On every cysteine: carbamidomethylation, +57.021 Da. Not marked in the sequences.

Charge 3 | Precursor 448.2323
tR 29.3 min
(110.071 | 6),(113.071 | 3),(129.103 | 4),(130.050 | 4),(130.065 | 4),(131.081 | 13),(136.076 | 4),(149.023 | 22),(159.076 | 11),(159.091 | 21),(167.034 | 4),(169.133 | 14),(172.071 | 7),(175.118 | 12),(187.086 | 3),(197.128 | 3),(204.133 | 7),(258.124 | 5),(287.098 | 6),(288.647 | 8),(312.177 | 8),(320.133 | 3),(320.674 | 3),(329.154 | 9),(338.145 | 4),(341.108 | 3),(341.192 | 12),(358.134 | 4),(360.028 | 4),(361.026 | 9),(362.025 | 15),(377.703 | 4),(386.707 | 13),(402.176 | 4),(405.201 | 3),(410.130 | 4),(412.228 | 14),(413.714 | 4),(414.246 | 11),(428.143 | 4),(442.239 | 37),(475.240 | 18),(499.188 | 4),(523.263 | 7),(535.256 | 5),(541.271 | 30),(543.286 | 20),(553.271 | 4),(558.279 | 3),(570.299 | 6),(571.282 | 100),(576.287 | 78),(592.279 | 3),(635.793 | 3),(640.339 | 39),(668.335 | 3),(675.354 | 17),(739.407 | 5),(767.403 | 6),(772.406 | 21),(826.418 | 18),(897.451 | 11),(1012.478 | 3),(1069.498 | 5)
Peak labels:
175.12 y1 +R
312.18 y2 +H
475.24 y3 +Y
576.29 y4 +T
288.65 y4++
675.35 y5 +V
772.41 y6 +P
386.71 y6++
329.15 b3 +RN[Deamidated]G
442.24 b4 +L
571.28 b5 +E
668.34 b6 +P
767.40 b7 +V
558.28 y4-H2O
377.70 y6-H2O++
553.27 b5-H2O
414.25 a4
543.29 a5
640.34 a6
739.41 a7
169.13 int(PV-CO)
197.13 int(PV)
402.18 int(TYH)
110.07 imm. H
136.08 imm. Y
Putative peptide: RN[Deamidated]GLEPVTYHR
Confidence: 99%
Also possible: none found
Modifications: deamidation on N2
Theoretical neutral mass: 1341.6789 Da
Share of listed intensity explained: 60%
Protein's organism: Homo sapiens
Measured neutral mass: 1341.675 Da
Order taken from the database: R1-G3

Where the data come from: organism=Homo sapiens. Proteins were digested with trypsin. The method of fragmentation was HCD.